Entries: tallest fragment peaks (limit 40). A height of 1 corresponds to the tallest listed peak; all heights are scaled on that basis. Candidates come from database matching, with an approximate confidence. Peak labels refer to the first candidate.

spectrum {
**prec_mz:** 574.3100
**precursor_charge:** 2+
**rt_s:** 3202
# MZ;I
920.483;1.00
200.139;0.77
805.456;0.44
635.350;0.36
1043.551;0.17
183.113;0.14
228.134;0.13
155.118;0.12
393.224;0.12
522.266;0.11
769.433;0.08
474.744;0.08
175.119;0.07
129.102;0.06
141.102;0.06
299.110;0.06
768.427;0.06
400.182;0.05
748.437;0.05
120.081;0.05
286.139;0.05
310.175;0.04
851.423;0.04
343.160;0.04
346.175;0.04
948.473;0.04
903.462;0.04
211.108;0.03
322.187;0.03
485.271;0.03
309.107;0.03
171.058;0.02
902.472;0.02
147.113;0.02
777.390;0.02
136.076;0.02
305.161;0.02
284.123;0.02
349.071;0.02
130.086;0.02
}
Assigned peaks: 175.12 (y1), 322.19 (y2), 393.22 (y3), 522.27 (y4), 635.35 (y5), 748.44 (y6), 805.46 (y7), 920.48 (y8), 228.13 (b2), 343.16 (b3), 400.18 (b4), 305.16 (y2-NH3), 902.47 (y8-H2O), 903.46 (y8-NH3), 211.11 (b2-NH3), 200.14 (a2), 286.14 (internal-IN[Deamidated]G), 120.08 (immonium F)
ID: NIN[Deamidated]GIIEAFR
Posterior probability: 0.99
Formula: C51H82N14O16
Intensity explained: 74%
Bonds covered: 8 of 9
Protein's organism: Homo sapiens
Precursor neutral mass: 1146.605 Da

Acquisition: The sample material stems from Homo sapiens. Acquired with HCD fragmentation.